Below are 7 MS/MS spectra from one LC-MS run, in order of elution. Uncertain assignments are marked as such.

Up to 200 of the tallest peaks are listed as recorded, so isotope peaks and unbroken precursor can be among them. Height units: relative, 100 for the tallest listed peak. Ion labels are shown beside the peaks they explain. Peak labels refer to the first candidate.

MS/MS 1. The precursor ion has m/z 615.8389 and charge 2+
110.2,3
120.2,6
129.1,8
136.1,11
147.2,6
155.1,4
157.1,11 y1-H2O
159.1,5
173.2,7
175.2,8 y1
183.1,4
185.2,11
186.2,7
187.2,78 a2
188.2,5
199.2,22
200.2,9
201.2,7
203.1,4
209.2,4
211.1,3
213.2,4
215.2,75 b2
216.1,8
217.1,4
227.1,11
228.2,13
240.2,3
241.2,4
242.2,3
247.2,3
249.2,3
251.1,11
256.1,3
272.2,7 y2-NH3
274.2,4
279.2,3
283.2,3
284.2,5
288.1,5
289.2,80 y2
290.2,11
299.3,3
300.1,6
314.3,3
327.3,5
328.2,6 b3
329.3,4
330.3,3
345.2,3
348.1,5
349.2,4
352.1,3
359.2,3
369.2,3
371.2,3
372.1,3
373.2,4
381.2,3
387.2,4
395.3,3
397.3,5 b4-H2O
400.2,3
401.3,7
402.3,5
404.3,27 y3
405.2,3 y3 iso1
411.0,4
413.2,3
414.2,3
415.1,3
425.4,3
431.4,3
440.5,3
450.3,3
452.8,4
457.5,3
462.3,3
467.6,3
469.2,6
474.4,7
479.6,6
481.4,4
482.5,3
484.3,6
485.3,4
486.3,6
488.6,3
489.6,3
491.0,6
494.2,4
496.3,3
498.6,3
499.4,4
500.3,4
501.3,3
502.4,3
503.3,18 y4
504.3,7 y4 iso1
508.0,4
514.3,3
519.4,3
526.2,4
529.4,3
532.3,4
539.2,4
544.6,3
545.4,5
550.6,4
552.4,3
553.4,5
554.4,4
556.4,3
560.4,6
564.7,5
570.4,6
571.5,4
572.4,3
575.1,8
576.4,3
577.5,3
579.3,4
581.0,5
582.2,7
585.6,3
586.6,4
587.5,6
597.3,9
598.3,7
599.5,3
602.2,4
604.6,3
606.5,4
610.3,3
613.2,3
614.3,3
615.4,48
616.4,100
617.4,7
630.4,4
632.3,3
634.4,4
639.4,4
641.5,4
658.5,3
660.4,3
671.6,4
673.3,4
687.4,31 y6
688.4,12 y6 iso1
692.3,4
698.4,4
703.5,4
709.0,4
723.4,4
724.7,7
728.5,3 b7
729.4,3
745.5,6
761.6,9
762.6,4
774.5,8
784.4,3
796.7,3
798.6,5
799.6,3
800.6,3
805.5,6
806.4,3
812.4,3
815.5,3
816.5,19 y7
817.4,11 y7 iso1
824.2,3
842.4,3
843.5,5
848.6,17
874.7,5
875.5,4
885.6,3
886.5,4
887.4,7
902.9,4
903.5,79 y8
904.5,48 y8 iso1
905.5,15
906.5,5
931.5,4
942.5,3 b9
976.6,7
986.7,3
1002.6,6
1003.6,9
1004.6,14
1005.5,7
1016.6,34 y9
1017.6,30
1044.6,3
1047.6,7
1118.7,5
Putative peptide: TLISEALVN[Deamidated]NR (0.65); TLISEALVNN[Deamidated]R (0.35)
Observed mass: 1229.663 Da

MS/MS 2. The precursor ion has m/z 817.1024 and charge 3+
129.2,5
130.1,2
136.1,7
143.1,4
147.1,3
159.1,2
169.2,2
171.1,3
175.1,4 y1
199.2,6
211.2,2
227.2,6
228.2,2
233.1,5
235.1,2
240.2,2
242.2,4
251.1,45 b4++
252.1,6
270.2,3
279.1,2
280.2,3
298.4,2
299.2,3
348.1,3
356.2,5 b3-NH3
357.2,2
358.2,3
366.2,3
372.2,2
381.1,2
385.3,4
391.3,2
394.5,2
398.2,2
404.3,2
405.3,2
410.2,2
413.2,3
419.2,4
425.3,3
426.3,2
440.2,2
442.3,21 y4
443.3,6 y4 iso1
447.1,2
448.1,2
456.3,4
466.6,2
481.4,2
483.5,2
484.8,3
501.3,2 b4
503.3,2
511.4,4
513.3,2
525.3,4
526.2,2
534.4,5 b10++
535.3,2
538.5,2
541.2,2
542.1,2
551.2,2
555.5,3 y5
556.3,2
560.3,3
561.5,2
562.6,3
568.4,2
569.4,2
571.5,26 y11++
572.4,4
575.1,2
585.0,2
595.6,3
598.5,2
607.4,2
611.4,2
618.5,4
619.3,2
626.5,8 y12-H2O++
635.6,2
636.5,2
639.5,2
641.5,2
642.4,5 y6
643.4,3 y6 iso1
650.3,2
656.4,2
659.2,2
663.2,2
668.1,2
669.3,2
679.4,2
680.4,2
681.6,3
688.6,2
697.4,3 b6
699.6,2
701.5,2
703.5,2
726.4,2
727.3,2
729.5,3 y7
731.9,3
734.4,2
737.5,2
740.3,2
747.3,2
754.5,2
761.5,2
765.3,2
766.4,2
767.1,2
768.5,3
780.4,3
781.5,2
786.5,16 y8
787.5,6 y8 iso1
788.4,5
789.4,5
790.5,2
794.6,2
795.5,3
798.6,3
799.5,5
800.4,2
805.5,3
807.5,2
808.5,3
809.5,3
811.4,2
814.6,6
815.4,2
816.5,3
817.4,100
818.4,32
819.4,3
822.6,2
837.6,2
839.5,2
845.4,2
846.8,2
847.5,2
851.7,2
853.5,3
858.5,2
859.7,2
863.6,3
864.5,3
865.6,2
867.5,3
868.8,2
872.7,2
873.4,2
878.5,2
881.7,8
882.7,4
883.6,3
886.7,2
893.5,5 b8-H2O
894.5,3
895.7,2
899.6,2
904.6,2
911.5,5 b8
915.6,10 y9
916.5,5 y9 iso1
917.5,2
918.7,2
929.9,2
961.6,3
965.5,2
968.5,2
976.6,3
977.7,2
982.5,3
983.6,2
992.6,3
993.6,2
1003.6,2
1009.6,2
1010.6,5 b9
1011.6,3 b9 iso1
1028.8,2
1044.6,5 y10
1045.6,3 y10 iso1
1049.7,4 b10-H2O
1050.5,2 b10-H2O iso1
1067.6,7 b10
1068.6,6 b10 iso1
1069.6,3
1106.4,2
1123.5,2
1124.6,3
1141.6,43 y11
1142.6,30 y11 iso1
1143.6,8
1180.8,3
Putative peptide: EQS[Formyl]KPVTIVGLQPEEGSSIPGIR (0.70); [Formyl]-EQSKPVTIVGLQPEEGSSIPGIR (0.15)
Observed mass: 2448.285 Da

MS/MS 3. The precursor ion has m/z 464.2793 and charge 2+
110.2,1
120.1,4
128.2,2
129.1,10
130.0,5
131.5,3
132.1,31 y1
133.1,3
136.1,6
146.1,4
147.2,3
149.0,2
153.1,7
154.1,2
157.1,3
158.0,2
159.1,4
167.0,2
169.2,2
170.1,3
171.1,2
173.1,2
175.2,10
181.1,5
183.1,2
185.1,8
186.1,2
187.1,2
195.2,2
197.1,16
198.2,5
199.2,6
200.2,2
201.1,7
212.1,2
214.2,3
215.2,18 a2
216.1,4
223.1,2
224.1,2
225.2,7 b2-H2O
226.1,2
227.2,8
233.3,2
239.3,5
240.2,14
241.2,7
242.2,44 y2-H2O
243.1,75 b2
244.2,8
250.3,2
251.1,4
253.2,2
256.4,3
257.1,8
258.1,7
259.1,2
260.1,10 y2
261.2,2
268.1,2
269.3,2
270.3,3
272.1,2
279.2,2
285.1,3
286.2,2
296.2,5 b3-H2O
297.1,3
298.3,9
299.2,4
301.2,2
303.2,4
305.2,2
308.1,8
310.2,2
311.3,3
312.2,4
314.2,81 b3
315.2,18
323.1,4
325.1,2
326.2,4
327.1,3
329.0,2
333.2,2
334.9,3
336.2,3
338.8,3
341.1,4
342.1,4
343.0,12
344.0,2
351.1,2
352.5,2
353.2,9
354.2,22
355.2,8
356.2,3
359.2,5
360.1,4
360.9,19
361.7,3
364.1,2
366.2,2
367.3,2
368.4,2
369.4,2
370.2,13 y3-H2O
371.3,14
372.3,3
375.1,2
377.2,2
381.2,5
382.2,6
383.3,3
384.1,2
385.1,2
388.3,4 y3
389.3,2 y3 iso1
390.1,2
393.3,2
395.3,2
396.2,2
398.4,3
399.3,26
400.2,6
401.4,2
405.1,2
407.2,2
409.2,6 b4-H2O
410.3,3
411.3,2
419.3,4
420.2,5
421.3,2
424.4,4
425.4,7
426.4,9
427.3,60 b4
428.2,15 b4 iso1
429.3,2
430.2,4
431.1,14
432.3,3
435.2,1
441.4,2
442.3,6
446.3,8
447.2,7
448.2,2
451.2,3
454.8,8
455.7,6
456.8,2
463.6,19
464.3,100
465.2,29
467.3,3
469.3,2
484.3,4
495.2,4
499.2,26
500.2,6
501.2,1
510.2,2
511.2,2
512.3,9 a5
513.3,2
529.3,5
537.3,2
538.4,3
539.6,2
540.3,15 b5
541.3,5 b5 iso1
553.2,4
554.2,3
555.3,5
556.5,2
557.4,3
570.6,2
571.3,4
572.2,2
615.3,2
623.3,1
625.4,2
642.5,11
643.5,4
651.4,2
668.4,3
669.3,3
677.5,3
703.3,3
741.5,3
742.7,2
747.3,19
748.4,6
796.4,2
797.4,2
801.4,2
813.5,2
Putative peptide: IEALIQQL (0.99)
Modifications: none
Formula: C42H74N10O13
Calculated mass: 926.5437 Da
Precursor error: +0.4 ppm
Observed mass: 926.544 Da

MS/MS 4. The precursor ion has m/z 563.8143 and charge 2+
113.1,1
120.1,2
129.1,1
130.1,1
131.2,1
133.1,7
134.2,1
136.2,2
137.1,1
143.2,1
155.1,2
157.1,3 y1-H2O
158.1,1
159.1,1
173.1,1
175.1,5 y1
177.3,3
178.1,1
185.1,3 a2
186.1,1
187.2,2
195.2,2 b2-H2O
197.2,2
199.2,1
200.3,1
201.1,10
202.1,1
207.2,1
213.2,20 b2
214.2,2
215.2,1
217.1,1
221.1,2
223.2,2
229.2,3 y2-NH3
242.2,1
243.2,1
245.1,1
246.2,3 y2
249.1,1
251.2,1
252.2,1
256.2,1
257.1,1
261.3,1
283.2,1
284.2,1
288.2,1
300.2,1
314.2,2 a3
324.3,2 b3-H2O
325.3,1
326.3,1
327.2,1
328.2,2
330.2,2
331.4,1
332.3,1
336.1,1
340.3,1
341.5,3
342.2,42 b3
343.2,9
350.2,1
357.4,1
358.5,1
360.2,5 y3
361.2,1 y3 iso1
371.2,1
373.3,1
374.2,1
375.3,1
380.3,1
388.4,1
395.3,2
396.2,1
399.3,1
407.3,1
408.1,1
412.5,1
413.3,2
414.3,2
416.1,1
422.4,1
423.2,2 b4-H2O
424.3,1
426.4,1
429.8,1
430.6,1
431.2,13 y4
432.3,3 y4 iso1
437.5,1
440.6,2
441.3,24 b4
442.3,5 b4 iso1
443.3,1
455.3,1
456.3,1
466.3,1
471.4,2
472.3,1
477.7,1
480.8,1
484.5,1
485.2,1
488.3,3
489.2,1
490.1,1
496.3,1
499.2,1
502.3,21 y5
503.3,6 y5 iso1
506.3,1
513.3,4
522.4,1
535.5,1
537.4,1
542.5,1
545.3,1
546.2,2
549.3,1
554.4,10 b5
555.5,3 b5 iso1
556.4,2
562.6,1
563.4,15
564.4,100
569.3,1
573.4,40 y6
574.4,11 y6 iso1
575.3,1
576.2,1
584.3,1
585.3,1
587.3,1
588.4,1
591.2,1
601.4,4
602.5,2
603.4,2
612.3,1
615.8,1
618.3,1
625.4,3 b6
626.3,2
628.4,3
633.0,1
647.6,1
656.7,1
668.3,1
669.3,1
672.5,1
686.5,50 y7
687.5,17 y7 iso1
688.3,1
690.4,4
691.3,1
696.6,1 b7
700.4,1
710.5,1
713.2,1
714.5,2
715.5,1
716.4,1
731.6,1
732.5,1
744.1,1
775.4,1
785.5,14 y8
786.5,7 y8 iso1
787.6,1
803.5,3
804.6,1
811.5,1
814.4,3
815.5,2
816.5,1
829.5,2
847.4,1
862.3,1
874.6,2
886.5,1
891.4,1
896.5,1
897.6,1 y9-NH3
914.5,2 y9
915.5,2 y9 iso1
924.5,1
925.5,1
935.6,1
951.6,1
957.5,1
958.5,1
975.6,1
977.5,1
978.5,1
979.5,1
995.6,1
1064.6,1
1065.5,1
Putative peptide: [Formyl]-LAEVLAAANAR (0.85)
Modifications: formylation on the N-terminus
Formula: C48H83N15O16
Calculated mass: 1125.6142 Da
Precursor error: -0.2 ppm
Observed mass: 1125.614 Da

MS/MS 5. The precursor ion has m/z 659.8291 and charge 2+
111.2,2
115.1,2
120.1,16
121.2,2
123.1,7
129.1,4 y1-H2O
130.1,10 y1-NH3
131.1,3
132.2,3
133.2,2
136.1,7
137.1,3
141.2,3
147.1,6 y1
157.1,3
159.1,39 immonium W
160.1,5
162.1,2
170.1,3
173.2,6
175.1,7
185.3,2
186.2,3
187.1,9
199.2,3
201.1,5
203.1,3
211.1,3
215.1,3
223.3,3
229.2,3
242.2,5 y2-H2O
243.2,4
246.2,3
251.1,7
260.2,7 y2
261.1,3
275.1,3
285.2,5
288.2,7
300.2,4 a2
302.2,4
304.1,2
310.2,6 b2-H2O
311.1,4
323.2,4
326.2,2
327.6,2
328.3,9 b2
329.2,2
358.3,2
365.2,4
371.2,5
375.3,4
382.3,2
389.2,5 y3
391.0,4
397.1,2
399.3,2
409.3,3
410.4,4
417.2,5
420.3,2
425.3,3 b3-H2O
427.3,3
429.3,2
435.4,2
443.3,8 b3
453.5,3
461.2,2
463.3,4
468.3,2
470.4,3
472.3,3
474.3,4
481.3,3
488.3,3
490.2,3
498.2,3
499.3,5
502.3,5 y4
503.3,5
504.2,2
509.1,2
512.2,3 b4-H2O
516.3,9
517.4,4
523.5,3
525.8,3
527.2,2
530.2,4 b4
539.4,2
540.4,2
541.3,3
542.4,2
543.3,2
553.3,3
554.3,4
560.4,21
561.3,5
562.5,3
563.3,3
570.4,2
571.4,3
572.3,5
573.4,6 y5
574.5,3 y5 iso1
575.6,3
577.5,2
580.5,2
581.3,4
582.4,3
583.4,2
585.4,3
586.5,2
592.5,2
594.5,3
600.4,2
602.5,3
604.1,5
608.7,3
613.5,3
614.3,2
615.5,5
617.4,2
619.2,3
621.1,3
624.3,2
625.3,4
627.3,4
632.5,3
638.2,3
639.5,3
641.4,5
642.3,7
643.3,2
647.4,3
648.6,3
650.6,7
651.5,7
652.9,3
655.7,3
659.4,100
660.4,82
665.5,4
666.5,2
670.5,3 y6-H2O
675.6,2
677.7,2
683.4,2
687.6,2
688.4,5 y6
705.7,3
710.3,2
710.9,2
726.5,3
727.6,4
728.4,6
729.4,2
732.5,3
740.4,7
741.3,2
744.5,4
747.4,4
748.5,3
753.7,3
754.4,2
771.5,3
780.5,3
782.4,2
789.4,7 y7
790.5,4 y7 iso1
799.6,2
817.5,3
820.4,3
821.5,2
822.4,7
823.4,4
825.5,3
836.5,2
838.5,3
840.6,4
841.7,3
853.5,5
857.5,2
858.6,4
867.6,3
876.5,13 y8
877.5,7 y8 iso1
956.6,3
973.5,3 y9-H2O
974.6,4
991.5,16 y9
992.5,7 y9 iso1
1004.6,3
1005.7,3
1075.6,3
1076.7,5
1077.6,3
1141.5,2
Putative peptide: [Formyl]-IWDSTDALELK (0.80)
Observed mass: 1317.644 Da

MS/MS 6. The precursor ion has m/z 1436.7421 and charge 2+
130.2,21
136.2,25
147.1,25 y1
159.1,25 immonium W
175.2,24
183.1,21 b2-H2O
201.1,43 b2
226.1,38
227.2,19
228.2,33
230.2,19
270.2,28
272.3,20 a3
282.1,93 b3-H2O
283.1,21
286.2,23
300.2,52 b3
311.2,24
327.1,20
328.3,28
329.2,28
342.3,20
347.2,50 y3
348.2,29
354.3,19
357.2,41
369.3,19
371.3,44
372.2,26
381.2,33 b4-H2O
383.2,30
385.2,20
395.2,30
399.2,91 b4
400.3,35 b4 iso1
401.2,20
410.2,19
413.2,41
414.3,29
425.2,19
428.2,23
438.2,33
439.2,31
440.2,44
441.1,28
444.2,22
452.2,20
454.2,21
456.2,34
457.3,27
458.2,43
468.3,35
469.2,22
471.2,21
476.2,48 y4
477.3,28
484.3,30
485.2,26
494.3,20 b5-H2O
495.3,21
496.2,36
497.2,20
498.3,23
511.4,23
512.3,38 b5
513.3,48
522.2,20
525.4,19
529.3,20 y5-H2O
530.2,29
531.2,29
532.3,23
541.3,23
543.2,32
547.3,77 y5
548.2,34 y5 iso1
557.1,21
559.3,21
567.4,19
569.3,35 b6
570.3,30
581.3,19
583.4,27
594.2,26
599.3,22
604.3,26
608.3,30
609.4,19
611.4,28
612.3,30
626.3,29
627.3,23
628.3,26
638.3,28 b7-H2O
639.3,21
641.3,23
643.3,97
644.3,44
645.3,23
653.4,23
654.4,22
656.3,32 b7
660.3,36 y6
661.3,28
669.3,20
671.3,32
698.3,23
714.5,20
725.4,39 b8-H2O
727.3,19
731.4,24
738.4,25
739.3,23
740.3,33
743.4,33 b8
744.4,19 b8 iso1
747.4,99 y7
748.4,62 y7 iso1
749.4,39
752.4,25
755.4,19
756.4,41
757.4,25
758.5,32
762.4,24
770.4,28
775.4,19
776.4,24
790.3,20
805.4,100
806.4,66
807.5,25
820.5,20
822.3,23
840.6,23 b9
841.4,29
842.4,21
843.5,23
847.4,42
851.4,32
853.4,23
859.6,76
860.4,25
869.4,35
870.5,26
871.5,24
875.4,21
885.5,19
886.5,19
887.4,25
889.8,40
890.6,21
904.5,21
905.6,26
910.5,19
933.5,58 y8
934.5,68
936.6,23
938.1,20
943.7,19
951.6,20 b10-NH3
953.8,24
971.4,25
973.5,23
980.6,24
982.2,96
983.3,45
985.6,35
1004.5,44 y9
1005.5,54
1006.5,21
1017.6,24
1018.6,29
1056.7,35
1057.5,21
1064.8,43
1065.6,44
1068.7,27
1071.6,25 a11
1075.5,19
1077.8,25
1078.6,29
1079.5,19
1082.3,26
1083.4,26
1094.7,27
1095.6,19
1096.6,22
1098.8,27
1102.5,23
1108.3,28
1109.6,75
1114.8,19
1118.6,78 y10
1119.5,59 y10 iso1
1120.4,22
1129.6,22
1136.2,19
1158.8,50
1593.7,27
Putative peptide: LSVVIGSSPQMWLNLQNAWSLAEAEK with an M+1 precursor (0.98)
Modifications: none
Formula: C129H203N33O39S
Calculated mass: 2870.4637 Da
Observed mass: 2871.470 Da (M+1 peak)

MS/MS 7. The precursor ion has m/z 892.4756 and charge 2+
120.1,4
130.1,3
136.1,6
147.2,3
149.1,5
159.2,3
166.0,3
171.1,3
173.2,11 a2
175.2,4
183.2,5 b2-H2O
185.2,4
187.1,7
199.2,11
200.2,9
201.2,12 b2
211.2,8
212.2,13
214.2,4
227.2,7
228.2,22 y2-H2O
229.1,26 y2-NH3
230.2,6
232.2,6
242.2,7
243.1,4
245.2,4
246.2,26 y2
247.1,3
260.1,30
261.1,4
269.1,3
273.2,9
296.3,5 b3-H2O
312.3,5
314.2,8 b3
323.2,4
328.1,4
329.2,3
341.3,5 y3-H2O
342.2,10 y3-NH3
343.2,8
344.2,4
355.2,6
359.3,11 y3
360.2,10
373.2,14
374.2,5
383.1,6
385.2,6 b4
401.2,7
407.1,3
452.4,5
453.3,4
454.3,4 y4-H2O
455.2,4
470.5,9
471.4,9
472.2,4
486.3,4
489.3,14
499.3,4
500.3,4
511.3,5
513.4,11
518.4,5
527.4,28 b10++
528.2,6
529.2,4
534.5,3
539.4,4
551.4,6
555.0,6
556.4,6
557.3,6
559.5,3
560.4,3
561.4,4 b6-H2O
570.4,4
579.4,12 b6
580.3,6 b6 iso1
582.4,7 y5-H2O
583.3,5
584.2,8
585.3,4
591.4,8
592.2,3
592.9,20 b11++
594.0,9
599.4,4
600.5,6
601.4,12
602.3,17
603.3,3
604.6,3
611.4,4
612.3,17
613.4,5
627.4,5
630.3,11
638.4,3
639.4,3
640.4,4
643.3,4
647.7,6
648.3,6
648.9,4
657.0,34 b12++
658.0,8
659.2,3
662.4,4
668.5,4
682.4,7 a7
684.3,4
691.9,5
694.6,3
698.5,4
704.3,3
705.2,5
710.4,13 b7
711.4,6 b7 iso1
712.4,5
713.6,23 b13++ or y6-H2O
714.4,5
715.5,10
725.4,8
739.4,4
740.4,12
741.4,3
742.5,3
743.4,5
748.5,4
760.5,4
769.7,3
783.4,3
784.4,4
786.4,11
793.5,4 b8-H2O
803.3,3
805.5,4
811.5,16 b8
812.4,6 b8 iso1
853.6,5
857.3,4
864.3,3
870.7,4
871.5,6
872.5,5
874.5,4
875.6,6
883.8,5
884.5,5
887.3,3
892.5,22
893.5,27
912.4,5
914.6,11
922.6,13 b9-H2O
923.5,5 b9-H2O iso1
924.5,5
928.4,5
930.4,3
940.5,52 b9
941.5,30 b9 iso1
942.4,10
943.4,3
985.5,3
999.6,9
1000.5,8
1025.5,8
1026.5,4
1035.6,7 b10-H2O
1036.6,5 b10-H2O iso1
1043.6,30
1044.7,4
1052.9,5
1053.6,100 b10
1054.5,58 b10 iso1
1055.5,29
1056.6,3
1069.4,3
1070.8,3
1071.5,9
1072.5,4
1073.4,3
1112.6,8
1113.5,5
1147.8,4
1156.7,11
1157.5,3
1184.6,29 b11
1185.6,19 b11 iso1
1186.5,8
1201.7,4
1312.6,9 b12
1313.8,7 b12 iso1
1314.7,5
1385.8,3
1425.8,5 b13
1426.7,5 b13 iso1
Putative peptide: SLIAGHMTEIMQLLNL (0.99)
Modifications: none
Formula: C78H134N20O23S2
Calculated mass: 1782.9372 Da
Precursor error: -0.3 ppm
Observed mass: 1782.937 Da

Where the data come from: The peptides result from digestion with trypsin. Spectra were acquired by HCD fragmentation; the instrument was Orbitrap Fusion. MS2 resolution: low (0.5 m/z tolerance).